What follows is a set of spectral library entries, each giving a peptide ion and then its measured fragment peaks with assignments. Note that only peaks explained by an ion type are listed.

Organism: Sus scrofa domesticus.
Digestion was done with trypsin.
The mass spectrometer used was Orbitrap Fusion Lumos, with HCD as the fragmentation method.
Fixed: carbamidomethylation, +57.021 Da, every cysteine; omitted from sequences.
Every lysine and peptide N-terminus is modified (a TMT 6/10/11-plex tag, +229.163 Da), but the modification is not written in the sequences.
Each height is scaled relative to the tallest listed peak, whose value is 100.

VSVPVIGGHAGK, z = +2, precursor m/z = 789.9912
110.071, 6 [imm. H]
230.170, 100 [tag ion]
252.109, 3 [GGH internal]
301.243, 10 [a1+]
323.146, 3 [GGHA internal]
329.238, 20 [b1+]
376.276, 31 [y1+]
388.275, 6 [a2+]
398.260, 6 [b2-H2O+]
416.270, 40 [b2+]
433.297, 13 [y2+]
487.344, 14 [a3+]
497.329, 5 [b3-H2O+]
504.334, 14 [y3+]
515.339, 15 [b3+]
612.391, 3 [b4+]
641.392, 5 [y4+]
683.464, 2 [a5+]
698.413, 4 [y5+]
711.460, 4 [b5+]
755.435, 9 [y6+]
868.519, 5 [y7+]
1064.639, 7 [y9+]
Reliability: very strong

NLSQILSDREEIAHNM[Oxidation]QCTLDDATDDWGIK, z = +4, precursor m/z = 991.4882
110.071, 23 [imm. H]
159.091, 11 [imm. W]
230.170, 100 [tag ion]
344.213, 13 [b1+]
376.276, 58 [y1+]
457.297, 10 [b2+]
489.359, 15 [y2+]
544.330, 7 [b3+]
546.381, 35 [y3+]
650.679, 16 [b15+++]
672.387, 17 [b4+]
693.377, 31 [b10++]
732.461, 25 [y4+]
757.904, 49 [b11++]
785.472, 13 [b5+]
814.446, 40 [b12++]
847.487, 11 [y5+]
849.964, 74 [b13++]
898.556, 7 [b6+]
918.495, 15 [b14++]
975.515, 12 [b15++]
1063.560, 6 [y7+]
1100.613, 8 [b8+]
Reliability: very strong

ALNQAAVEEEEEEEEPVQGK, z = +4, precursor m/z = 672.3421
230.170, 100 [tag ion]
301.207, 10 [b1+]
376.276, 63 [y1+]
414.292, 11 [b2+]
433.298, 19 [y2+]
528.335, 15 [b3+]
544.330, 7 [y3-NH3+]
561.356, 20 [y3+]
656.393, 15 [b4+]
727.430, 13 [b5+]
757.477, 12 [y5+]
798.467, 18 [b6+]
897.536, 6 [b7+]
Reliability: very strong

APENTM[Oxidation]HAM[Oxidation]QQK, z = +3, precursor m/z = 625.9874
110.071, 86 [imm. H]
181.108, 12 [HA-CO internal]
209.103, 18 [HA internal]
230.170, 74 [tag ion]
273.212, 28 [a1+]
301.207, 57 [b1+]
341.145, 11 [PEN internal]
376.276, 55 [y1+]
462.267, 17 [y6-CH4SO++]
487.308, 11 [y2-NH3+]
494.266, 10 [y6++]
499.308, 12 [a3+]
504.334, 49 [y2+]
513.747, 8 [b7++]
527.303, 47 [b3+]
604.654, 8 [prec-CH4SO+++]
604.988, 10 [prec-CH4SO+++ 13C]
613.351, 12 [a4+]
615.367, 29 [y3-NH3+]
632.393, 43 [y3+]
641.346, 41 [b4+]
714.398, 25 [a5+]
715.430, 100 [y4-CH4SO+]
724.381, 31 [b5-H2O+]
742.394, 70 [b5+]
779.427, 12 [y4+]
786.467, 75 [y5-CH4SO+]
825.430, 91 [b6-CH4SO+]
850.466, 12 [y5+]
889.429, 30 [b6+]
923.528, 19 [y6-CH4SO+]
Reliability: very strong

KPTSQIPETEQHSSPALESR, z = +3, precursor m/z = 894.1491
110.071, 23 [imm. H]
158.092, 8 [y1-NH3+]
175.119, 24 [y1+]
230.170, 100 [tag ion]
245.124, 6 [y2-NH3+]
256.129, 9 [SPA internal]
262.150, 24 [y2+]
436.784, 14 [b4++]
457.191, 6 [PETE internal]
500.813, 37 [b5++]
557.356, 8 [b6++]
557.857, 8 [b6++ 13C]
559.434, 11 [a1+]
587.428, 45 [b1+]
672.367, 18 [y6+]
759.399, 9 [y7+]
844.560, 5 [a4+]
846.430, 29 [y8+]
854.551, 5 [b4-H2O+]
872.559, 6 [b4+]
972.625, 11 [a5+]
983.487, 15 [y9+]
1000.618, 18 [b5+]
Reliability: very strong

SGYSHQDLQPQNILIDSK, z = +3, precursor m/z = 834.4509
110.071, 14 [imm. H]
230.170, 100 [tag ion]
317.202, 5 [b1+]
340.161, 11 [PQN internal]
374.223, 4 [b2+]
376.275, 35 [y1+]
381.192, 6 [b5++]
445.222, 6 [b6++]
445.297, 4 [y2-H2O+]
463.308, 17 [y2+]
494.221, 5 [b7-NH3++]
502.735, 39 [b7++]
537.286, 8 [b3+]
578.335, 7 [y3+]
596.323, 5 [a4+]
606.308, 4 [b4-H2O+]
624.319, 20 [b4+]
691.419, 5 [y4+]
733.384, 6 [a5+]
761.377, 9 [b5+]
804.502, 9 [y5+]
1004.463, 8 [b7+]
Reliability: very strong